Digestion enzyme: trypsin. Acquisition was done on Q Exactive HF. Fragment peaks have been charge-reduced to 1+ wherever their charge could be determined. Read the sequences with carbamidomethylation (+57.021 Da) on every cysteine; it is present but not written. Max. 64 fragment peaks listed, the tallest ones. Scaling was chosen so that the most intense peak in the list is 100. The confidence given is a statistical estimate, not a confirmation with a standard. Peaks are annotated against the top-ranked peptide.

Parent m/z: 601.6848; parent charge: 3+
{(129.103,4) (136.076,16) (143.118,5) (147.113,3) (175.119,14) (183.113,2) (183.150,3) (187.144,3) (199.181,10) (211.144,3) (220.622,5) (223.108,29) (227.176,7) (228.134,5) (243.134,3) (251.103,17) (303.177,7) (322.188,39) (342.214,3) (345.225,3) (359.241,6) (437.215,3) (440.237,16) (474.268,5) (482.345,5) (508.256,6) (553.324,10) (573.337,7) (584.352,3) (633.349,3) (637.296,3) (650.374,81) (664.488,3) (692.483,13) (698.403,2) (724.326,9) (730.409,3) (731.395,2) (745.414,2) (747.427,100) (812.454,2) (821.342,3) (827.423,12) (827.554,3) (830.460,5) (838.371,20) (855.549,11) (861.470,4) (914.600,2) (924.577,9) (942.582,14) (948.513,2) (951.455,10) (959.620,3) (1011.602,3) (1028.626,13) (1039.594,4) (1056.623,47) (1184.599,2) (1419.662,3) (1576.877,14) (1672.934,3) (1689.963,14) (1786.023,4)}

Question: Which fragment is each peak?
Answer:
y1 175.119
y3 303.177
y4 440.237
y4²⁺ 220.622
y5 553.324
y6 650.374
y7 747.427
y8 861.470
y14 1576.877
y15 1689.963
b2 227.176
b4 482.345
b6 692.483
b7 855.549
b8 942.582
b9 1056.623
y6-NH3 633.349
y15-NH3 1672.934
b8-H2O 924.577
b9-NH3 1039.594
a2 199.181
a6 664.488
a7 827.554
a9 1028.626
internal PL-CO 183.150
internal PL 211.144
internal YS-CO 223.108
internal YS 251.103
imm Y 136.076

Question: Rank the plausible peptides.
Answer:
1) ILVRPLYSNPPIHGAR [confident]

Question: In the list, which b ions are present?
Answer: b2, b4, b6, b7, b8 and b9.

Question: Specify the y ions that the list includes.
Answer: y1, y3, y4, y5, y6, y7, y8, y14 and y15.